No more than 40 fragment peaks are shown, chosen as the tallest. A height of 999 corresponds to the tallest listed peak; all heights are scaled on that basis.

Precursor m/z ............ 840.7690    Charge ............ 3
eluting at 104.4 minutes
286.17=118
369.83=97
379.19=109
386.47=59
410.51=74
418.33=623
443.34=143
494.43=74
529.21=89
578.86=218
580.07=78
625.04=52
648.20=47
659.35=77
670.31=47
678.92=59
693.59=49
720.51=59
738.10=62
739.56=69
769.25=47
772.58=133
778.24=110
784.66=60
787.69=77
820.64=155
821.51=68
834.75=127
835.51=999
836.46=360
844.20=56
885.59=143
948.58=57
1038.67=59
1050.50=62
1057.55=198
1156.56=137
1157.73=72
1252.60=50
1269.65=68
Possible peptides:
* RYNPGALIGDVISDTLPPFDFGR 99%
Mods: none
Elemental formula: C115H174N30O34
Theoretical neutral mass: 2519.2809 Da
Precursor mass error: +1.7 ppm
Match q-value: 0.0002
Protein match: Transcription termination/antitermination protein NusA (nusA, A0A2N9AQV6)
Neutral mass: 2519.285 Da
Labelled peaks:
286.17=118 n/a
369.83=97 y6++
379.19=109 y3+
386.47=59 n/a
410.51=74 n/a
418.33=623 y7++
443.34=143 b8++
494.43=74 y4+
529.21=89 b10++
578.86=218 b11++
580.07=78 n/a
625.04=52 n/a
648.20=47 n/a
659.35=77 b6+
670.31=47 n/a
678.92=59 b13++
693.59=49 n/a
720.51=59 y6-H2O+
738.10=62 n/a
739.56=69 n/a
769.25=47 n/a
772.58=133 b7+
778.24=110 n/a
784.66=60 n/a
787.69=77 n/a
820.64=155 n/a
821.51=68 n/a
834.75=127 n/a
835.51=999 y7+
836.46=360 y7+ isotope
844.20=56 n/a
885.59=143 b8+
948.58=57 y8+
1038.67=59 n/a
1050.50=62 n/a
1057.55=198 b10+
1156.56=137 b11+
1157.73=72 b11+ isotope
1252.60=50 b12-NH3+
1269.65=68 b12+

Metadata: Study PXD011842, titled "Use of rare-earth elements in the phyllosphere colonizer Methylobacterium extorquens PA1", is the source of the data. Sample origin: Methylorubrum extorquens PA1. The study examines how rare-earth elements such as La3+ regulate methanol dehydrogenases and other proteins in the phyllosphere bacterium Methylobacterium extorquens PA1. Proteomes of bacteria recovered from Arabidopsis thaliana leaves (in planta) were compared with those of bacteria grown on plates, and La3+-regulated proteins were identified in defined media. The sample: strain: PA1; material: bacterial cells. The protein sample was treated with trypsin for digestion. Instrument = Orbitrap Fusion; fragmentation = HCD. Expect fragment mass errors of up to 0.5 m/z.